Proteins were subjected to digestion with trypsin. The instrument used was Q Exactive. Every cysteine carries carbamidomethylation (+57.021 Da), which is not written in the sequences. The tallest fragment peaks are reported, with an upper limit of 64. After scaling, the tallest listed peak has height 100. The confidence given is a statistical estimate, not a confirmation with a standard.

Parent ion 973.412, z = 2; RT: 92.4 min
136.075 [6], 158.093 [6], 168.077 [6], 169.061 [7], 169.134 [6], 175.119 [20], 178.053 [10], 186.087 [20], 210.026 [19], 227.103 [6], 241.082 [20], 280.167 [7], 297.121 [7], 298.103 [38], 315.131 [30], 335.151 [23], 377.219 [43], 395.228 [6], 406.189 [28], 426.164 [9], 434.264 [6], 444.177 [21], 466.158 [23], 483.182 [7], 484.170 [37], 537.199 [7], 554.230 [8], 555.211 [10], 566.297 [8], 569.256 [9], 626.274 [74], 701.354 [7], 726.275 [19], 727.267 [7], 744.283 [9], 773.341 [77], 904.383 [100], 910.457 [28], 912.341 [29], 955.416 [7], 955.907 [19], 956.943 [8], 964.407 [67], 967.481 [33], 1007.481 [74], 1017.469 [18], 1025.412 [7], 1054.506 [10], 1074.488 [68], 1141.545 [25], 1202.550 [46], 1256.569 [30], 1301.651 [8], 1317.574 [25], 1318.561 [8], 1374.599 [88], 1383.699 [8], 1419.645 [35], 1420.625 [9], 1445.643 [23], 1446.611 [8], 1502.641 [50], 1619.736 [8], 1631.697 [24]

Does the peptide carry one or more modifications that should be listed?
Nope.

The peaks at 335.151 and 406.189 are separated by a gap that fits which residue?
Subtraction gives 71.038, which matches the residue mass of alanine (A) (71.037).

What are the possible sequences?
QGEEGAGDQGIMFGYACR - high, 99%

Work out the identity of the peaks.
| m/z | ion |
|---|---|
| 175.119 | y(1) +R |
| 335.151 | y(2) +C |
| 406.189 | y(3) +A |
| 569.256 | y(4) +Y |
| 626.274 | y(5) +G |
| 773.341 | y(6) +F |
| 904.383 | y(7) +M |
| 1017.469 | y(8) +I |
| 1074.488 | y(9) +G |
| 1202.550 | y(10) +Q |
| 1317.574 | y(11) +D |
| 1374.599 | y(12) +G |
| 1445.643 | y(13) +A |
| 1631.697 | y(15) +EG |
| 186.087 | b(2) +QG |
| 315.131 | b(3) +E |
| 444.177 | b(4) +E |
| 744.283 | b(8) |
| 168.077 | b(2)-H2O |
| 169.061 | b(2)-NH3 |
| 297.121 | b(3)-H2O |
| 298.103 | b(3)-NH3 |
| 426.164 | b(4)-H2O |
| 483.182 | b(5)-H2O |
| 484.170 | b(5)-NH3 |
| 555.211 | b(6)-NH3 |
| 726.275 | b(8)-H2O |
| 912.341 | b(10)-NH3 |
| 1025.412 | b(11)-NH3 |
| 158.093 | a(2) |
| 964.407 | parent-H2O++ |
| 136.075 | Y immonium |